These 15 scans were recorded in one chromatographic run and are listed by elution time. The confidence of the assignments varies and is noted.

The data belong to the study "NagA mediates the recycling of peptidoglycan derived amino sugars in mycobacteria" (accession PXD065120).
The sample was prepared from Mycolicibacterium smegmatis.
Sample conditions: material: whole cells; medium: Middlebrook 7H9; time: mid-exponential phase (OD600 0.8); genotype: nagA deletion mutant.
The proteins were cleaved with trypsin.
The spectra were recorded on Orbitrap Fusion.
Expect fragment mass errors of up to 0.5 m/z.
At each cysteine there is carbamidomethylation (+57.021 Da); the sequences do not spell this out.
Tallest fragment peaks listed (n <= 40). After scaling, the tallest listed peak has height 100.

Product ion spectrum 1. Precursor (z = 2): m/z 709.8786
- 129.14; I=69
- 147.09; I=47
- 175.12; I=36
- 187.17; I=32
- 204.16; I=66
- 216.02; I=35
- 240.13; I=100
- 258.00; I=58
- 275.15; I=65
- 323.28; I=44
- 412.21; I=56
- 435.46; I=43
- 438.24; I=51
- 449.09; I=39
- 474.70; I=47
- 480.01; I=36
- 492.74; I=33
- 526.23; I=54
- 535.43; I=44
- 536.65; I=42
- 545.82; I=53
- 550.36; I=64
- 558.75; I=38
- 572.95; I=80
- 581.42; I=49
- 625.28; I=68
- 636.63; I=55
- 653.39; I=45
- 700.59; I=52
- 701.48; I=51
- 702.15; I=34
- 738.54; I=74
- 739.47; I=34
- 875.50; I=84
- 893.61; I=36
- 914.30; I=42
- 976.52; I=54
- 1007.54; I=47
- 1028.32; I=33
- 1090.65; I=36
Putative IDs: {"ASVANTHIVNHAGK": "high"}
Modified residues: none
Formula: C60H99N21O19
Matched intensity: 54%
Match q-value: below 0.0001
Precursor neutral mass: 1417.743 Da
Fragment matches: 147.09: y1; 204.16: y2; 240.13: b3-H2O; 258.00: b3; 275.15: y3; 412.21: y4; 438.24: y8++; 526.23: y5; 545.82: y10++; 581.42: y11++; 625.28: y6; 700.59: precursor-H2O++; 738.54: y7; 739.47: y7 13C; 875.50: y8; 893.61: b9; 976.52: y9; 1007.54: b10; 1090.65: y10

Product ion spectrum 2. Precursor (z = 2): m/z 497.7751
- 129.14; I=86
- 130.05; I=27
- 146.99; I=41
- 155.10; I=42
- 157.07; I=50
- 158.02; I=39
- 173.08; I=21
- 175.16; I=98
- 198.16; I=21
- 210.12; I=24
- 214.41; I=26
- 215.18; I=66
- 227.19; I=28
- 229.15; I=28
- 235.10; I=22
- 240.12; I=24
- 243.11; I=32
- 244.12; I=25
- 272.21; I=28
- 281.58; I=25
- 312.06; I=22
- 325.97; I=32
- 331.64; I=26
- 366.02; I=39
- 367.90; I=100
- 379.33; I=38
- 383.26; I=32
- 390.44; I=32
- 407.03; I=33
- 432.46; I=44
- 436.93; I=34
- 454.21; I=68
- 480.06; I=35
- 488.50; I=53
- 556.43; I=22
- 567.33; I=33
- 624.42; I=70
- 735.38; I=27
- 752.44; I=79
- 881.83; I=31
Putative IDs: {"LEQGLAAHR": "high"}
Modified residues: none
Formula: C42H71N15O13
Matched intensity: 38%
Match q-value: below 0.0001
Precursor neutral mass: 993.536 Da
Fragment matches: 157.07: y1-H2O; 175.16: y1; 215.18: a2; 243.11: b2; 383.26: y3; 454.21: y4; 488.50: precursor-H2O++; 567.33: y5; 624.42: y6; 735.38: y7-NH3; 752.44: y7

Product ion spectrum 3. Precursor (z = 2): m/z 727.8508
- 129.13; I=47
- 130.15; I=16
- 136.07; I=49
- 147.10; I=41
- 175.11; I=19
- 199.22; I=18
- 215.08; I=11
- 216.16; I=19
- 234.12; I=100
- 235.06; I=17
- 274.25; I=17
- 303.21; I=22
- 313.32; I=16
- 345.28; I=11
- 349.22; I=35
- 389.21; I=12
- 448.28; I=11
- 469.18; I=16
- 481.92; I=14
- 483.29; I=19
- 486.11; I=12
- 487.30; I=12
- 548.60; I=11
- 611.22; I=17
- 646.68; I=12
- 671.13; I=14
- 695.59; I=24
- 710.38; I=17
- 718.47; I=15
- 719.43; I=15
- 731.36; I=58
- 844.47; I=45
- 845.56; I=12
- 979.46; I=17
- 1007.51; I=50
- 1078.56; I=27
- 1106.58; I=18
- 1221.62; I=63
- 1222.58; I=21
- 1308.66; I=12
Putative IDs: {"LRGECDIYVDSK": "high"}
Modified residues: only the fixed ones
Formula: C61H99N17O22S
Matched intensity: 66%
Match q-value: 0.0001
Precursor neutral mass: 1453.687 Da
Fragment matches: 129.13: y1-H2O; 136.07: imm Y; 147.10: y1; 216.16: y2-H2O; 234.12: y2; 349.22: y3; 448.28: y4; 611.22: y5; 731.36: b6; 844.47: b7; 845.56: b7 13C; 979.46: a8; 1007.51: b8; 1078.56: a9; 1106.58: b9; 1221.62: b10; 1222.58: b10 13C; 1308.66: b11

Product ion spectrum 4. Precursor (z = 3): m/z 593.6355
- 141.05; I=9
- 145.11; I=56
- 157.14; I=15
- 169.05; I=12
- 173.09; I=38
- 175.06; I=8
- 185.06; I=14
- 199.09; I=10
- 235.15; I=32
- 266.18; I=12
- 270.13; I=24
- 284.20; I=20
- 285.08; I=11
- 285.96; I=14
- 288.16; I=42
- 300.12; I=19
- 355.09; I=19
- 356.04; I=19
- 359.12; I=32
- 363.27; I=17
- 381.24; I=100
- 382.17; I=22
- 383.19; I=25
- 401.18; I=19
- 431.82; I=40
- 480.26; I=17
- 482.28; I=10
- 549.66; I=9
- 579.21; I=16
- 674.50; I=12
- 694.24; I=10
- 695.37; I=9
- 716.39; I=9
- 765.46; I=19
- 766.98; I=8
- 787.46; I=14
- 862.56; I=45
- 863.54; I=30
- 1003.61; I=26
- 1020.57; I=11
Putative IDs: {"TADAIASEGTPADVVPHK": "high"}
Modified residues: none
Formula: C76H123N21O28
Matched intensity: 64%
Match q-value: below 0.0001
Precursor neutral mass: 1777.885 Da
Fragment matches: 145.11: a2; 173.09: b2; 266.18: y2-H2O; 270.13: b3-H2O; 284.20: y2; 288.16: b3; 359.12: b4; 363.27: y3-H2O; 381.24: y3; 382.17: y3 13C; 383.19: y7++; 431.82: y8++; 480.26: y4; 482.28: y9++; 765.46: y7; 862.56: y8; 863.54: y8 13C; 1020.57: y10

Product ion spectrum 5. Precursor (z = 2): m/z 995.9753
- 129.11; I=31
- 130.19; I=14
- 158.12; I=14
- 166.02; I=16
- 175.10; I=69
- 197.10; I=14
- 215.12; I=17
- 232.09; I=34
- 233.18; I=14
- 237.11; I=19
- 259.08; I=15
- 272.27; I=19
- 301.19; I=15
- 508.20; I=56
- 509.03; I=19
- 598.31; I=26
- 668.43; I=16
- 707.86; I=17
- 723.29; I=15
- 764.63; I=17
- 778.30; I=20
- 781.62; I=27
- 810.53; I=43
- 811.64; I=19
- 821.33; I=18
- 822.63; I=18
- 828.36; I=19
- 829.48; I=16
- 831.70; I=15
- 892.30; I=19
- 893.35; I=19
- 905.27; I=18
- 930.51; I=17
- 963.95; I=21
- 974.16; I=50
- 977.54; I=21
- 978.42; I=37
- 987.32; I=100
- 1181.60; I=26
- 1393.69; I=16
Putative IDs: {"ITLNRPDAANGMNDTMTR": "fairly high"}
Modified residues: none
Formula: C79H135N27O29S2
Matched intensity: 45%
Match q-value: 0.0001
Precursor neutral mass: 1989.936 Da
Fragment matches: 158.12: y1-NH3; 175.10: y1; 197.10: b2-H2O; 215.12: b2; 259.08: y2-NH3; 508.20: y4; 509.03: y4 13C; 598.31: b5; 810.53: b7; 811.64: b7 13C; 930.51: y17-H2O++; 987.32: precursor-H2O++; 1181.60: y11; 1393.69: y13

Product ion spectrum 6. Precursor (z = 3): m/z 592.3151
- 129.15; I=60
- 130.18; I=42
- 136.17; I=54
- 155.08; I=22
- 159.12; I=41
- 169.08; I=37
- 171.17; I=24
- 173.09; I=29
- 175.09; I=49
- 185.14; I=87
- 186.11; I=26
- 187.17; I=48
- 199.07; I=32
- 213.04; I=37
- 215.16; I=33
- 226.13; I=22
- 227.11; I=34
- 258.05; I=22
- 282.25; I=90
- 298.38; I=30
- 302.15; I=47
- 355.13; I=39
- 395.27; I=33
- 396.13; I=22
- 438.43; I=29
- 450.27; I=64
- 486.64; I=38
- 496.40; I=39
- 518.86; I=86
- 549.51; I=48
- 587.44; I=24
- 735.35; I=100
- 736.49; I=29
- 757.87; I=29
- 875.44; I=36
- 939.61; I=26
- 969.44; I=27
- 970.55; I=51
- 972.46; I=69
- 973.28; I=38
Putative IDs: {"DKPALLTPGM[Oxidation]WVQFR": "high"}
Modified residues: oxidation on M10
Formula: C82H127N21O21S
Matched intensity: 32%
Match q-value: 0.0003
Precursor neutral mass: 1773.923 Da
Fragment matches: 159.12: imm W; 171.17: b3++; 175.09: y1; 226.13: b2-H2O; 438.43: b9-H2O++; 450.27: y3; 518.86: y8++; 549.51: y4; 735.35: y5; 736.49: y5 13C; 757.87: y13-NH3++ or y13-H2O++; 939.61: y7

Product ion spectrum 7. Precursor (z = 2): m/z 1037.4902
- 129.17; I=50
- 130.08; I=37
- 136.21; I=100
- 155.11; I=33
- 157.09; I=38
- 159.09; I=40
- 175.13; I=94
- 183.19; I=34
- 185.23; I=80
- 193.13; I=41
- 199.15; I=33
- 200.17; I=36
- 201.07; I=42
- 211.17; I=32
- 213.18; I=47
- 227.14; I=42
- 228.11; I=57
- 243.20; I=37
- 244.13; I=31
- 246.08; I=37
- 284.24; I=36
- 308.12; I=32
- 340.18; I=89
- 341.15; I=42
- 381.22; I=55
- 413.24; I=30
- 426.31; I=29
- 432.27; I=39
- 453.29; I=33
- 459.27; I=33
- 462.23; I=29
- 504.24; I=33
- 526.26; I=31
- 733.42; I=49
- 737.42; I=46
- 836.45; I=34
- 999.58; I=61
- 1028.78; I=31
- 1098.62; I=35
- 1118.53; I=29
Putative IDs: {"TSGYLAGPNDVYVSMNMVR": "fairly high"}
Modified residues: none
Formula: C89H140N24O29S2
Matched intensity: 32%
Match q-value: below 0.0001
Precursor neutral mass: 2072.966 Da
Fragment matches: 136.21: imm Y; 175.13: y1; 228.11: b3-H2O; 246.08: b3; 381.22: a4; 737.42: y6; 836.45: y7; 999.58: y8; 1028.78: precursor-H2O++; 1098.62: y9

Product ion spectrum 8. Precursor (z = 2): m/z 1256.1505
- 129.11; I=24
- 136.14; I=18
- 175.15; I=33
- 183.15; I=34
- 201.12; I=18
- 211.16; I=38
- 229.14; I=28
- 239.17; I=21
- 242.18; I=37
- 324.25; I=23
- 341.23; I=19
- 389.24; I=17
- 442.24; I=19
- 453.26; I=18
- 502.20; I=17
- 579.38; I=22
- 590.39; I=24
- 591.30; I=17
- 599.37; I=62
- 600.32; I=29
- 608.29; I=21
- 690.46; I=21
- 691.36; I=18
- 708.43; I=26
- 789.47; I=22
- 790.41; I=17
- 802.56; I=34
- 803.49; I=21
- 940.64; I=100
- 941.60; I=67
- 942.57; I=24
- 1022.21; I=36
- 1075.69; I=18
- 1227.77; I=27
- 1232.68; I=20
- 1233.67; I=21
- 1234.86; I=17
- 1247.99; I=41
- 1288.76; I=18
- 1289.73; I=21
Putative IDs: {"IQVEHTVTEEITDVDLVSSQLR": "fairly high"}
Modified residues: none
Formula: C107H179N29O40
Matched intensity: 31%
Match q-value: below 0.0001
Precursor neutral mass: 2510.286 Da
Fragment matches: 175.15: y1; 242.18: b2; 324.25: b3-NH3; 341.23: b3; 442.24: a4; 453.26: b4-NH3; 579.38: a5; 590.39: y5 or b5-NH3; 690.46: b6-H2O; 708.43: b6; 789.47: b7-H2O; 802.56: y7; 803.49: y7 13C; 1232.68: y11

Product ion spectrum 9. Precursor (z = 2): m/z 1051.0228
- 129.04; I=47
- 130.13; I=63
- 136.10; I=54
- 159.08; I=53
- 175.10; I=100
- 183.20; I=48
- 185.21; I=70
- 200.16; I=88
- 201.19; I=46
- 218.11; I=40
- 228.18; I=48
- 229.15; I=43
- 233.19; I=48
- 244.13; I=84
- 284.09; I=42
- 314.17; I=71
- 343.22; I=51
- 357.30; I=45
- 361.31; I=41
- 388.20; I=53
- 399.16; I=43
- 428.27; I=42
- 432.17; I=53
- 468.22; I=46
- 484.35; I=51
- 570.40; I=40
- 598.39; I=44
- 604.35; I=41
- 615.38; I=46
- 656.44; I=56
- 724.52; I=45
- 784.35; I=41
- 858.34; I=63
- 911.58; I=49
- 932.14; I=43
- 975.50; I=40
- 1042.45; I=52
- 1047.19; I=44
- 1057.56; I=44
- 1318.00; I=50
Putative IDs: {"ENLEAVQFLQEMNATVHK": "fairly high"}
Modified residues: none
Formula: C91H145N25O30S
Matched intensity: 20%
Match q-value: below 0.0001
Precursor neutral mass: 2100.031 Da
Fragment matches: 244.13: b2; 357.30: b3; 468.22: b4-H2O; 484.35: y4; 656.44: b6; 784.35: b7; 1042.45: precursor-H2O++; 1057.56: y9

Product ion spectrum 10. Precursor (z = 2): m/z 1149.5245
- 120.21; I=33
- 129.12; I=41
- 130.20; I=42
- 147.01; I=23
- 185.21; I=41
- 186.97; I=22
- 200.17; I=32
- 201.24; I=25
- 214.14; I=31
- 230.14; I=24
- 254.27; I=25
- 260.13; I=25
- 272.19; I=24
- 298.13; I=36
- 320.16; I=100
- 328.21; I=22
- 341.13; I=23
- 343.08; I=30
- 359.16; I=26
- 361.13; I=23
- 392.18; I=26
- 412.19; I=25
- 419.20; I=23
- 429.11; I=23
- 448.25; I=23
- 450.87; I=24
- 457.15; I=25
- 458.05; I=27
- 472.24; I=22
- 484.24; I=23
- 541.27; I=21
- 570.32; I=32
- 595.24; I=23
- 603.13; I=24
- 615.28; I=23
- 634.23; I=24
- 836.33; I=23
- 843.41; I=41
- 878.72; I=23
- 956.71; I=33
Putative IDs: {"DGFVFGEAGAMM[Oxidation]IIETEEHAK": "low", "DGFVFGEAGAM[Oxidation]MIIETEEHAK": "low"}
The site of the modification is ambiguous.
Precursor neutral mass: 2297.034 Da
Fragment matches (best match): 120.21: imm F; 129.12: y1-H2O; 147.01: y1; 200.17: y2-H2O; 320.16: b3; 419.20: b4; 484.24: y4; 595.24: a6 or y5-H2O; 843.41: y7; 956.71: y8

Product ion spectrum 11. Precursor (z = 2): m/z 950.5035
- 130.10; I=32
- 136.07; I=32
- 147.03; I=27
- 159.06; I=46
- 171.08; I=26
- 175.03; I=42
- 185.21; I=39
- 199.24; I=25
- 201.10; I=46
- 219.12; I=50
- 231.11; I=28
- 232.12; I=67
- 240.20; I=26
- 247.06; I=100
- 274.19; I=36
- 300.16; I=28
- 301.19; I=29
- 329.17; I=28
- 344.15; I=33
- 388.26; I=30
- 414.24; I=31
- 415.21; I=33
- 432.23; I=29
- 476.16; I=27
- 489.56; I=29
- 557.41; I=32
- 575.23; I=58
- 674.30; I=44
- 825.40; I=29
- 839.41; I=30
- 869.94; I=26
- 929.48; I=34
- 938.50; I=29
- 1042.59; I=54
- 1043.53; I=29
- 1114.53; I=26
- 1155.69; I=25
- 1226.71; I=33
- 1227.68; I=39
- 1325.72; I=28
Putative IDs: {"DMVTGAVALAEFAHVVAAK": "fairly high"}
Modified residues: none
Formula: C85H138N22O25S
Matched intensity: 47%
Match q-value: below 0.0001
Precursor neutral mass: 1898.992 Da
Fragment matches: 130.10: y1-NH3; 147.03: y1; 201.10: y2-NH3; 219.12: a2; 247.06: b2; 329.17: b3-NH3; 388.26: y4; 476.16: a5; 575.23: b6; 674.30: b7; 825.40: y8-NH3; 929.48: b10; 1042.59: y10; 1043.53: y10 13C; 1155.69: y11; 1226.71: y12; 1325.72: y13

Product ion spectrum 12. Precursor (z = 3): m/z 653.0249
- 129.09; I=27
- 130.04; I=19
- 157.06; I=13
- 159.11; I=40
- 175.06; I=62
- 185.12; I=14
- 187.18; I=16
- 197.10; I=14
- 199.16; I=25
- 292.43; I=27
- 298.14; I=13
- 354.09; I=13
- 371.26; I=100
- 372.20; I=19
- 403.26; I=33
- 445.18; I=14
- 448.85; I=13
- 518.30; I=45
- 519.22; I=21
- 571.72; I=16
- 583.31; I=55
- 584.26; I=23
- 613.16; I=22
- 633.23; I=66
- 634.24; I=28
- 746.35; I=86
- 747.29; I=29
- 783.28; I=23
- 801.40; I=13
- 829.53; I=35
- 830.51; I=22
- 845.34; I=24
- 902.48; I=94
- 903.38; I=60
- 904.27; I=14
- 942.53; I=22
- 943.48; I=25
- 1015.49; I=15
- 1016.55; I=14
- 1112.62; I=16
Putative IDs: {"TKANVVSELLGVLDDLDR": "high"}
Modified residues: none
Formula: C84H145N23O30
Matched intensity: 51%
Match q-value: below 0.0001
Precursor neutral mass: 1956.053 Da
Fragment matches: 157.06: y1-H2O; 175.06: y1; 403.26: y3; 518.30: y4; 519.22: y4 13C; 633.23: y5; 634.24: y5 13C; 746.35: y6; 747.29: y6 13C; 801.40: a8; 845.34: y7; 902.48: y8; 903.38: y8 13C; 942.53: b9; 1015.49: y9; 1112.62: b11

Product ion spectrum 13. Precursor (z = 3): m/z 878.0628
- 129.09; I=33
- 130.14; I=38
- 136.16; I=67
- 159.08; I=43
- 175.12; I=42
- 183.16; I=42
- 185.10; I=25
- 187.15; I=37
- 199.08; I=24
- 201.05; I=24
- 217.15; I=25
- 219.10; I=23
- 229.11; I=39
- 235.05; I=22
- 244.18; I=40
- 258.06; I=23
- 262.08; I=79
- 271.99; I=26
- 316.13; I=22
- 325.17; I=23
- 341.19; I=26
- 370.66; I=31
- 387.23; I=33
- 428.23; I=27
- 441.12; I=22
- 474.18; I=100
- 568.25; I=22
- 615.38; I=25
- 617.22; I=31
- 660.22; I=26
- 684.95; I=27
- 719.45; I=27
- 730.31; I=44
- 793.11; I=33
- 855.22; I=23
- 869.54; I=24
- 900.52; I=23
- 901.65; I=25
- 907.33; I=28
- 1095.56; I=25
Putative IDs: {"AIDGQFDWGQPLFSYNFGDPDSR": "fairly high"}
Modified residues: none
Formula: C120H162N30O38
Matched intensity: 32%
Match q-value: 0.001
Precursor neutral mass: 2631.167 Da
Fragment matches: 136.16: imm Y; 159.08: imm W; 175.12: y1; 185.10: b2; 262.08: y2; 474.18: y4; 793.11: y7; 907.33: y8

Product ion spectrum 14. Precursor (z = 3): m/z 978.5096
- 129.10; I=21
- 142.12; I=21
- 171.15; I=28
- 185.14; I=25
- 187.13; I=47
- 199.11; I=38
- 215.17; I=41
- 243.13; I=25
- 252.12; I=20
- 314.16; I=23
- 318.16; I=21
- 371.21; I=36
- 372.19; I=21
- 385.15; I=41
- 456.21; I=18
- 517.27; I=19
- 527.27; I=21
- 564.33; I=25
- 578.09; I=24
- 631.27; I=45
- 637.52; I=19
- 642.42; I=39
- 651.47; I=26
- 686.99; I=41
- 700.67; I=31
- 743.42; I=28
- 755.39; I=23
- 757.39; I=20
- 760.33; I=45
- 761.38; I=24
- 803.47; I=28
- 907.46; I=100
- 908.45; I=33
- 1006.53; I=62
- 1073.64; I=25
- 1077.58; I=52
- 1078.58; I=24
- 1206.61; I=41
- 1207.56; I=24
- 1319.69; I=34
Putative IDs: {"ITPTADAADLKGVDFVIEAVFENQELK": "fairly high"}
Modified residues: none
Formula: C132H209N31O44
Matched intensity: 60%
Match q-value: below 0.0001
Precursor neutral mass: 2932.507 Da
Fragment matches: 129.10: y1-H2O; 187.13: a2; 215.17: b2; 243.13: y2-NH3; 371.21: y3-H2O or b8++; 456.21: a5; 517.27: y4; 578.09: b12++; 631.27: y5; 743.42: y6-NH3; 755.39: y20+++; 760.33: y6; 761.38: y6 13C; 907.46: y7; 908.45: y7 13C; 1006.53: y8; 1077.58: y9; 1078.58: y9 13C; 1206.61: y10; 1207.56: y10 13C; 1319.69: y11

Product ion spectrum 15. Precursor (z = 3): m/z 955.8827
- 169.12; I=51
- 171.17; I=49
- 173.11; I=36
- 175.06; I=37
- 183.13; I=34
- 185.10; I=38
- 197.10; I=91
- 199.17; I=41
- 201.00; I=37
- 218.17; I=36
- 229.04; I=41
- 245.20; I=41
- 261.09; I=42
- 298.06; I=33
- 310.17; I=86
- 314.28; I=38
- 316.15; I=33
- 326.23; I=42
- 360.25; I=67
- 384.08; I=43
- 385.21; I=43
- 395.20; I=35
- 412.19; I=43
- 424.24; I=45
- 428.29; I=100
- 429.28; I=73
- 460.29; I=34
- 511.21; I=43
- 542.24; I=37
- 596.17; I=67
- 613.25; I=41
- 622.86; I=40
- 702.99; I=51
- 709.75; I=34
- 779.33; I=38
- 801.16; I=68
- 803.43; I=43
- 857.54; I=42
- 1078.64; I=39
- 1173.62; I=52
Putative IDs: {"SLDSLLDLVPVIPVVVVHDAADAVPIAK": "fairly high"}
Modified residues: none
Formula: C132H221N31O39
Matched intensity: 21%
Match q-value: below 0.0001
Precursor neutral mass: 2864.626 Da
Fragment matches: 173.11: a2; 201.00: b2; 218.17: y2; 316.15: b3; 428.29: y4; 702.99: y14++; 801.16: y16++; 857.54: b8 or y17++